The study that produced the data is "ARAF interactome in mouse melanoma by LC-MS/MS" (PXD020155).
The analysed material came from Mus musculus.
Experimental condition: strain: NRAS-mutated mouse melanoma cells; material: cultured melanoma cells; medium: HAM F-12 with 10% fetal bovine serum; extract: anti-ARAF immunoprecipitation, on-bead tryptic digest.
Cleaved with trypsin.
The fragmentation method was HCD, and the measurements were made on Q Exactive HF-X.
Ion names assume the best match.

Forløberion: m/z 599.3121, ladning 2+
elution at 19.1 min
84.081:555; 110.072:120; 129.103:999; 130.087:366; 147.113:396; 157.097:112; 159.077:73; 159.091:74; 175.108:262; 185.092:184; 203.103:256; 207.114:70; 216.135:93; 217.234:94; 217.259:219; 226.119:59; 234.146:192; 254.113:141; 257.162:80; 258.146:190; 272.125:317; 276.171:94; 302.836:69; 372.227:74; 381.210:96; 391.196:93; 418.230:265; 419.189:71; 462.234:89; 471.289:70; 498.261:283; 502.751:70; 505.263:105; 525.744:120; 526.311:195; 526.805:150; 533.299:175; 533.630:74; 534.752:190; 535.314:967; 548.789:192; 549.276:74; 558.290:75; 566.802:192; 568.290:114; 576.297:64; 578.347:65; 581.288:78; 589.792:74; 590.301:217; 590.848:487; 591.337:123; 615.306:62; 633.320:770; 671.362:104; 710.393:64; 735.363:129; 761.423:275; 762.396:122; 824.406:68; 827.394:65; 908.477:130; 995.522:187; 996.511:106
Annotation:
mz,ion
147.11,y1
234.15,y2
418.23,y4
505.26,y5
576.30,y6
633.32,y7
761.42,y8
381.21,y8 2+
908.48,y9
995.52,y10
498.26,y10 2+
548.79,y11 2+
203.10,b2
129.10,y1-H2O
130.09,y1-NH3
216.14,y2-H2O
558.29,y6-H2O
615.31,y7-H2O
185.09,b2-H2O
272.13,b3-H2O
419.19,b4-H2O
175.11,a2
590.30,precursor-H2O 2+
159.08,AS internal
257.16,KGA internal
276.17,FK internal
84.08,immonium K-NH3
Peptide matches:
1. TTSFKGASPSSK (0.99)
Modified residues: none; Formula: C51H84N14O19; Calculated mass: 1196.6037 Da; Error: +4.9 ppm; Explained intensity: 56%; Bonds covered: 10 of 11; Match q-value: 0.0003; Neutral mass: 1196.610 Da